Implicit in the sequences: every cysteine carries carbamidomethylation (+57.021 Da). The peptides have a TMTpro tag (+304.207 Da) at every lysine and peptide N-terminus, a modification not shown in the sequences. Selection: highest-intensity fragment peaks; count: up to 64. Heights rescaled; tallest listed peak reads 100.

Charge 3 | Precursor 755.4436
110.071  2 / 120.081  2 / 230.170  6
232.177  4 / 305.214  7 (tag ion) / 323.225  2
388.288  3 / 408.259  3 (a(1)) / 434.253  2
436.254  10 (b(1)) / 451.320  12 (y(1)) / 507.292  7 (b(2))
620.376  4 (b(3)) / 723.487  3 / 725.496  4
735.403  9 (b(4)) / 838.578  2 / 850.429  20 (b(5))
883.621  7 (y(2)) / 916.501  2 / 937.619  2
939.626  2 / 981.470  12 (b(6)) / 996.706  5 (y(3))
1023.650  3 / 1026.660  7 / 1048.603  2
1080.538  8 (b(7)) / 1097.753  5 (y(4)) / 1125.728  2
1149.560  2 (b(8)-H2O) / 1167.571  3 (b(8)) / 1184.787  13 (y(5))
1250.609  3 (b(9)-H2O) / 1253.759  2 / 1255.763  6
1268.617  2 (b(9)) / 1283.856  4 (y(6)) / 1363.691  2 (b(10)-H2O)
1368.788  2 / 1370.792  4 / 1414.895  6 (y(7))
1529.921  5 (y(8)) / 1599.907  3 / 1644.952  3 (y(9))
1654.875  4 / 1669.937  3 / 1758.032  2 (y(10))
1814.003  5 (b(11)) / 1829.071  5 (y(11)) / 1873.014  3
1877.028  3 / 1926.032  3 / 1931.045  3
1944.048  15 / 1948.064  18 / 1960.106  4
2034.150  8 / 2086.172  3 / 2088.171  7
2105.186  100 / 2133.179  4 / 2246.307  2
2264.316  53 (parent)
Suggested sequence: MALDDMVSTLKK, 99%
Molecular formula: C81[13C]21H177N17[15N]6O28S2 | Calculated monoisotopic mass: 2263.3101 Da | Precursor mass error: -0.5 ppm | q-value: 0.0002 | Organism: Rattus norvegicus

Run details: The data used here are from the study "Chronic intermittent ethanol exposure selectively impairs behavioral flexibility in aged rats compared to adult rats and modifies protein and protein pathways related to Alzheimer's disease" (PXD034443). The sample comes from Rattus norvegicus. Conditions of this sample: material: hippocampus; time: aged (70 weeks old at start); tmt mix: ethanol gavage and water gavage rats; fraction: 16. Proteolytic enzyme: trypsin. Mass spectrometer: Q Exactive HF.